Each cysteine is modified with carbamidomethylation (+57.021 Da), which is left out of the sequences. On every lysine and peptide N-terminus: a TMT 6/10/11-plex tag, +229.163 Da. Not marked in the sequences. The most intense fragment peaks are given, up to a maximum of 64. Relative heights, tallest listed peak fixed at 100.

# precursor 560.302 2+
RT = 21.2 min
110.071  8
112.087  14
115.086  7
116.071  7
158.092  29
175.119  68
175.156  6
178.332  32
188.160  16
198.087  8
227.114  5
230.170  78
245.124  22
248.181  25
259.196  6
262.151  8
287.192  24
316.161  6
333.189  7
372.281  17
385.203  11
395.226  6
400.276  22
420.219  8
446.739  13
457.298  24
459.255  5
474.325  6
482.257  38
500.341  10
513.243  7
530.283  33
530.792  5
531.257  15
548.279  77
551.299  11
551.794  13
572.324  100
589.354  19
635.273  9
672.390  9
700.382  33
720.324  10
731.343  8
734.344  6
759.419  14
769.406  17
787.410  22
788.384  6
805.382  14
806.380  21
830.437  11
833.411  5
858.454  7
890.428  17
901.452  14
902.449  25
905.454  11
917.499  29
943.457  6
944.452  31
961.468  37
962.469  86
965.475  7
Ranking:
  GLGDQSASR [0.99]
Modified residues: only the fixed ones
Chemical formula: C42[13C]4H79N14[15N]O17
Explained intensity: 51%
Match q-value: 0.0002
Protein: Sorbin and SH3 domain-containing protein 2 (SORBS2, O94875)
Protein's organism: Homo sapiens
Neutral mass: 1118.589 Da
Residues whose order the peaks leave open: none
Peak labels:
112.087 → R-NH3 immonium
158.092 → y1-NH3
175.119 → y1
230.170 → intact tag
245.124 → y2-NH3
259.196 → a1
262.151 → y2
287.192 → b1
316.161 → y3-NH3
333.189 → y3
372.281 → a2
400.276 → b2
420.219 → y4
457.298 → b3
531.257 → y5-NH3
548.279 → y5
551.299 → precursor-H2O^2+
572.324 → b4
672.390 → a5
700.382 → b5
720.324 → y7
759.419 → a6
769.406 → b6-H2O
787.410 → b6
833.411 → y8
858.454 → b7

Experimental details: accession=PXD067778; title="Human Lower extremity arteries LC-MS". Species of origin: Homo sapiens. Recorded for this sample: material: lower extremity artery. Proteins were cut into peptides with trypsin. Mass spectrometer TripleTOF 5600, fragmentation HCD.